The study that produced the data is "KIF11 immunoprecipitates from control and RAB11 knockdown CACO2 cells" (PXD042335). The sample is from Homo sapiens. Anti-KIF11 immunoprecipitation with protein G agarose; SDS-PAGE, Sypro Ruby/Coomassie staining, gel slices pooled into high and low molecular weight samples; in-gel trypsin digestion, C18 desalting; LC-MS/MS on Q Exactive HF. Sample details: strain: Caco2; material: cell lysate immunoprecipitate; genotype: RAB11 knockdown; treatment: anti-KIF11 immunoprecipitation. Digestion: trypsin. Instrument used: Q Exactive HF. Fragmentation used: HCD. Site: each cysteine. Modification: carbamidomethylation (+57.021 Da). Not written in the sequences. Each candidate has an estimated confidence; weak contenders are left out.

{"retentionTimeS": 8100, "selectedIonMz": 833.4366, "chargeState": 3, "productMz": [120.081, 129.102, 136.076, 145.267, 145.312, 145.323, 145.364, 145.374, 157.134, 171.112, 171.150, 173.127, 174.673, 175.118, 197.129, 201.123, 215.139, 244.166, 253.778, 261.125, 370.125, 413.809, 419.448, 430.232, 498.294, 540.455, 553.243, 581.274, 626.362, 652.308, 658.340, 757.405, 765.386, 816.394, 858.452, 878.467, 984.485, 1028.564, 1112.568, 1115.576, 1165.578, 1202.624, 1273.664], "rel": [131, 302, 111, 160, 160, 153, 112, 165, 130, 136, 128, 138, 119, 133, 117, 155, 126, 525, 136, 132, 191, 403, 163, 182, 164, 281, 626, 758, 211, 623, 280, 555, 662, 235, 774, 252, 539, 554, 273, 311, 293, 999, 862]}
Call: EEEVKGLQAQIASSGLTVEVDAPK - 0.90
PTMs: none
Formula: C107H180N28O40
Backbone bonds with an ion: 11 of 23
Precursor neutral mass: 2497.288 Da
Peptide ends: one end was not made by the enzyme
Stretches of unproven order: E1-A9, G15-L16, E19-V20, D21-A22, P23-K24
Annotated peaks:
1202.624: y_12
1273.664: y_13
858.452: y_8
757.405: y_7
1028.564: y_10
984.485: b_9
244.166: y_2
1115.576: y_11
129.102: y_1-H2O
658.340: y_6
1112.568: b_10
370.125: b_3-H2O
430.232: y_4
201.123: int TV
173.127: int TV-CO
171.112: int GL
215.139: int LT
197.129: int LT-H2O